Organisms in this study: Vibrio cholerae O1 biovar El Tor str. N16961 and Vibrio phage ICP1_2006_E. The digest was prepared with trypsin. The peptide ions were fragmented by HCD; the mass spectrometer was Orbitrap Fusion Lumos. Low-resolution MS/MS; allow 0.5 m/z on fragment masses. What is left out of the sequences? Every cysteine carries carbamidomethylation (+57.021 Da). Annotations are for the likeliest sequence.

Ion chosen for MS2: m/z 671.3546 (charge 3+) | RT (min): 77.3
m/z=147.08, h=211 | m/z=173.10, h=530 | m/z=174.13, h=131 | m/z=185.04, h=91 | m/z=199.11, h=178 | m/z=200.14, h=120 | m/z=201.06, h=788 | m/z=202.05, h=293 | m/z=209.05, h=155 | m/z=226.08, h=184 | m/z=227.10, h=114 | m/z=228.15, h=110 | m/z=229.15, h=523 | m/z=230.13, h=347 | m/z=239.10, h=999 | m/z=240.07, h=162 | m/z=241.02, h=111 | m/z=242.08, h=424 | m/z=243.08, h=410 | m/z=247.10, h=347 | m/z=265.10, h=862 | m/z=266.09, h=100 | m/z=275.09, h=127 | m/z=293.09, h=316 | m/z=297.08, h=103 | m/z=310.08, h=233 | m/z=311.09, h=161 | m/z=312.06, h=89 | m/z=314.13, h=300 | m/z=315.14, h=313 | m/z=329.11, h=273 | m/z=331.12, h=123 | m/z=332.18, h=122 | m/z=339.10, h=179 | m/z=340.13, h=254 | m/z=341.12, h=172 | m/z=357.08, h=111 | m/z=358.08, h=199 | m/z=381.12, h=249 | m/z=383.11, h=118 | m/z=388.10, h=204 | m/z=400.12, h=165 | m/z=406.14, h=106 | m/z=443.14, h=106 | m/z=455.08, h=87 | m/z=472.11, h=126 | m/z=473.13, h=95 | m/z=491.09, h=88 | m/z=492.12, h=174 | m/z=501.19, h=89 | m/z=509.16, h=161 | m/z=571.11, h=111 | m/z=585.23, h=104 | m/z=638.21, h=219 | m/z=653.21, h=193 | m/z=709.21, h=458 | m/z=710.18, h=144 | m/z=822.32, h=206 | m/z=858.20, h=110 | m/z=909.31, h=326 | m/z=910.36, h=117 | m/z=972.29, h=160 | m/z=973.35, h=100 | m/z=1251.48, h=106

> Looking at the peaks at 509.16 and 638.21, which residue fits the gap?
They sit 129.05 apart, and that matches glutamate (E) (residue mass 129.04).

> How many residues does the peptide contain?
A total of 17 residues.

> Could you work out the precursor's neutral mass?
2011.042 Da = 3 × (m/z − 1.00728).

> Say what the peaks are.
147.08 = y1, 310.08 = y2, 381.12 = y3, 509.16 = y4, 638.21 = y5, 709.21 = y6, 822.32 = y7, 909.31 = y8, 1251.48 = y11, 293.09 = b2, 406.14 = b3, 492.12 = y4-NH3, 275.09 = b2-H2O, 388.10 = b3-H2O, 501.19 = b4-H2O, 265.10 = a2, 710.18 = y6 isotope, 910.36 = y8 isotope

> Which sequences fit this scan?
EYLLNKDNLSLAEQAYK - 99%

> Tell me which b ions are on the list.
b2 and b3.